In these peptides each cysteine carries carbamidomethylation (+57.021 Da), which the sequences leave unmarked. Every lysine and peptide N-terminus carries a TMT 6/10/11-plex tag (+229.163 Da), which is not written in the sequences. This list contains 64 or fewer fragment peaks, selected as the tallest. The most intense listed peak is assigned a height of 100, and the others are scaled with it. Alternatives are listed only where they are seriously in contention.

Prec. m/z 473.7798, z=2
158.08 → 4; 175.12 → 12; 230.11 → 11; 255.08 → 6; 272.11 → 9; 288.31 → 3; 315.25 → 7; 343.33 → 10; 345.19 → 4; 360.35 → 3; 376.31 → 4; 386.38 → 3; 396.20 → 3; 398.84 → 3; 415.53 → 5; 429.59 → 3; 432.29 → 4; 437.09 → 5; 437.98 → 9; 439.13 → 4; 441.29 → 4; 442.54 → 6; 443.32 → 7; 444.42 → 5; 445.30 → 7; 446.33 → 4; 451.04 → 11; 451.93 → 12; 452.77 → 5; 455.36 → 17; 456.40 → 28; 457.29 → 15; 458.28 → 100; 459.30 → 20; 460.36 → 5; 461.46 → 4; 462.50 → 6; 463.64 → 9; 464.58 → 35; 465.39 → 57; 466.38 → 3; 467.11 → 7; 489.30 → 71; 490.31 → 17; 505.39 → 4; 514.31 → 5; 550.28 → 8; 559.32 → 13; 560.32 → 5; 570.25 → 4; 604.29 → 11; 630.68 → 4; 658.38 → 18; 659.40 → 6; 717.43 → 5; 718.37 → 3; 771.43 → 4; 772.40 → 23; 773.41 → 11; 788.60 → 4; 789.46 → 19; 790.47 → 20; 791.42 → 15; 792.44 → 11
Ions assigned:
158.08	y1-NH3
175.12	y1
345.19	b1
432.29	b2
441.29	y4-NH3
458.28	y4
459.30	y4+i
464.58	parent-H2O²⁺
489.30	b3
490.31	b3+i
772.40	b6
773.41	b6+i
Likeliest peptide: DSGAIVR (75%); something unlisted (25%)

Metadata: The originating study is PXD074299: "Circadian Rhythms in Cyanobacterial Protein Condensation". Sampled organism(s): Synechococcus elongatus PCC 7942 = FACHB-805. Experimental condition: strain: PCC 7942; time: dawn; extract: insoluble pellet fraction. Protease used: trypsin. Acquisition: CID on Orbitrap Fusion Lumos. Low-resolution MS/MS; allow 0.5 m/z on fragment masses.